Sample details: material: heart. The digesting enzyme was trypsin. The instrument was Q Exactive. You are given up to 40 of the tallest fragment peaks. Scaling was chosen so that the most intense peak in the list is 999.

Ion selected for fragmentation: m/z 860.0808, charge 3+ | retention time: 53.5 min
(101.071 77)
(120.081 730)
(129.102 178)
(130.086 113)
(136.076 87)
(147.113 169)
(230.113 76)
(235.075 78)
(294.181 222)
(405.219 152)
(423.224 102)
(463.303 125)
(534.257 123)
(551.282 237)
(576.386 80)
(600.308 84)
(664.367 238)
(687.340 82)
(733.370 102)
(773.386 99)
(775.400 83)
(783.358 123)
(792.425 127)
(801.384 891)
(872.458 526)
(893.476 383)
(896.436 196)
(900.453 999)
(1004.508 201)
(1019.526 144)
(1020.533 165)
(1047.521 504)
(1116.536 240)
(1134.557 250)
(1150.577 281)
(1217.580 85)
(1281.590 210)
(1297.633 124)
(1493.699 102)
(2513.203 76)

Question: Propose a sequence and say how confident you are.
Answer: RIEGGSSNVFSM(+15.99)FEQTQIQEFK
Assignment confidence: confident
Other possibilities: none

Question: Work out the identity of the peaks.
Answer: 147.113 y(1) | 294.181 y(2) | 423.224 y(3) | 551.282 y(4) | 664.367 y(5) | 792.425 y(6) | 893.476 y(7) | 1150.577 y(9) | 1297.633 y(10) | 600.308 b(6) | 687.340 b(7) | 801.384 b(8) | 900.453 b(9) | 1047.521 b(10) | 1134.557 b(11) | 1281.590 b(12) | 129.102 y(1)-H2O | 130.086 y(1)-NH3 | 534.257 y(4)-NH3 | 775.400 y(6)-NH3 | 1004.508 y(8)-NH3 | 1116.536 b(11)-H2O | 1493.699 b(14)-CH4SO | 773.386 a(8) | 872.458 a(9) | 1019.526 a(10) | 230.113 int. QT | 235.075 int. SM(+15.99) | 101.071 imm. Q | 120.081 imm. F | 1020.533 a(10) 13C

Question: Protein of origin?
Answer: Myosin regulatory light chain 2, ventricular/cardiac muscle isoform (Myl2, P51667), residues 9 to 30; the same sequence is also encoded elsewhere (other genes: 1).